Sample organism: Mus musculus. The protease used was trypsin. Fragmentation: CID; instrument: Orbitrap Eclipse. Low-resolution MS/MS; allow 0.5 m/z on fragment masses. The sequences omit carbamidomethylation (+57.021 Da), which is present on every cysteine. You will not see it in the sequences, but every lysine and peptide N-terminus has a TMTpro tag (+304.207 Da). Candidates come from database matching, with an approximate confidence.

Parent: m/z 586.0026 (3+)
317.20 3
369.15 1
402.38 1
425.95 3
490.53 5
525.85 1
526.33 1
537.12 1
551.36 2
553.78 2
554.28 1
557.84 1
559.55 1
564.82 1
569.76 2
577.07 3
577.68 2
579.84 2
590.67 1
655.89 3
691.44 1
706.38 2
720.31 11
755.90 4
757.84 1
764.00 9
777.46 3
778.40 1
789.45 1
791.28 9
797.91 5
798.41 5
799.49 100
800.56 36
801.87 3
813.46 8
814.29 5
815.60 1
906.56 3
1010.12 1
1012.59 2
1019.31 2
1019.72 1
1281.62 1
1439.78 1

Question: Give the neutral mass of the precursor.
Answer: The expression (m/z − 1.00728) × 3 evaluates to 1754.986 Da.

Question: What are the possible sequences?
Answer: KLEAEMEAAR (99%)

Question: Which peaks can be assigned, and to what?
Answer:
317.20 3 y3+
369.15 1 unassigned
402.38 1 unassigned
425.95 3 b2++
490.53 5 b3++
525.85 1 unassigned
526.33 1 unassigned
537.12 1 unassigned
551.36 2 unassigned
553.78 2 unassigned
554.28 1 unassigned
557.84 1 unassigned
559.55 1 unassigned
564.82 1 unassigned
569.76 2 unassigned
577.07 3 unassigned
577.68 2 unassigned
579.84 2 unassigned
590.67 1 unassigned
655.89 3 b6++
691.44 1 unassigned
706.38 2 y6+
720.31 11 b7++
755.90 4 b8++
757.84 1 unassigned
764.00 9 unassigned
777.46 3 y7+
778.40 1 y7+ isotope
789.45 1 unassigned
791.28 9 b9++
797.91 5 unassigned
798.41 5 unassigned
799.49 100 unassigned
800.56 36 unassigned
801.87 3 unassigned
813.46 8 unassigned
814.29 5 unassigned
815.60 1 unassigned
906.56 3 y8+
1010.12 1 unassigned
1012.59 2 unassigned
1019.31 2 unassigned
1019.72 1 unassigned
1281.62 1 unassigned
1439.78 1 unassigned

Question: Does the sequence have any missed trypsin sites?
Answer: 1 found, after K1.